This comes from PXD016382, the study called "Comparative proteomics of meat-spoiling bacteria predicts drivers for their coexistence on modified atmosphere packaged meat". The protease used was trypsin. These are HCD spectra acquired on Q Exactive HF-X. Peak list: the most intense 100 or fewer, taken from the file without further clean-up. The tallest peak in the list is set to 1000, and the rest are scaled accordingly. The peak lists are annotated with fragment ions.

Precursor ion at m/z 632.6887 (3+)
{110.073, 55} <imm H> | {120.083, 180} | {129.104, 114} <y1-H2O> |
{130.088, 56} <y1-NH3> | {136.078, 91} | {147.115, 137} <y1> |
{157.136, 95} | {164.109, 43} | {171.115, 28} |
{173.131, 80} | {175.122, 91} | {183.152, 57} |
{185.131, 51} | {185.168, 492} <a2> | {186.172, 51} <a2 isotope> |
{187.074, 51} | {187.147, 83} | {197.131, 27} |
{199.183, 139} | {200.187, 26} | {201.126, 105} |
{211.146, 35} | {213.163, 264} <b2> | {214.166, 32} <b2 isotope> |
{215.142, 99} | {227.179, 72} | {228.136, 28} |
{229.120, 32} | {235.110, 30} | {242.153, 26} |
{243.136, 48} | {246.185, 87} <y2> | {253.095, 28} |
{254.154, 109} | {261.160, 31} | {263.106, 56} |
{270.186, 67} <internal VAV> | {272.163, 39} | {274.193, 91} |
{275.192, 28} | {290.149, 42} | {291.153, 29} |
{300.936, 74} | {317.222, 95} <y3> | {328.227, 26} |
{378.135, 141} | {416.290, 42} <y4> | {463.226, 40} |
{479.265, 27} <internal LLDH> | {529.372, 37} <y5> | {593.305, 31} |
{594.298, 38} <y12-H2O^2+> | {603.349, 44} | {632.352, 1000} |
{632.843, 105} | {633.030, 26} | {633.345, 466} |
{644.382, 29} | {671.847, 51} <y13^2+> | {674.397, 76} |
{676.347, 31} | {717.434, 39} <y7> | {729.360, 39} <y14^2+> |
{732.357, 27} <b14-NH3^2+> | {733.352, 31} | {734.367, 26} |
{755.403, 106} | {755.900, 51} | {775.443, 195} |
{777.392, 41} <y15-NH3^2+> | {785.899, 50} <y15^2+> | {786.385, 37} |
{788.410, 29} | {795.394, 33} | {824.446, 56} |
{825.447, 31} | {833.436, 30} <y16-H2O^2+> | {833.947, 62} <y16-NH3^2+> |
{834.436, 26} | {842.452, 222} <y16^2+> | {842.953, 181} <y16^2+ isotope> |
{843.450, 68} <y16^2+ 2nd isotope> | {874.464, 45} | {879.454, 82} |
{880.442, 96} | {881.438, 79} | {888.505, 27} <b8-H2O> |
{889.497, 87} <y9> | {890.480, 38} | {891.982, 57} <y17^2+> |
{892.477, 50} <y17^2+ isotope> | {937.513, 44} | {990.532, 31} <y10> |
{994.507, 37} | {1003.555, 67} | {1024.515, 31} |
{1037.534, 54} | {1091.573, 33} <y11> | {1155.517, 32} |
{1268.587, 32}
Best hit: IVLLDHNTTGDGMLVAVK, probability 99%
Theoretical neutral mass: 1895.0186 Da; Intensity explained: 34%; Species: Brochothrix thermosphacta; Precursor neutral mass: 1895.044 Da; Residues whose order the peaks leave open: H6-N7, G10-D11, G12-M13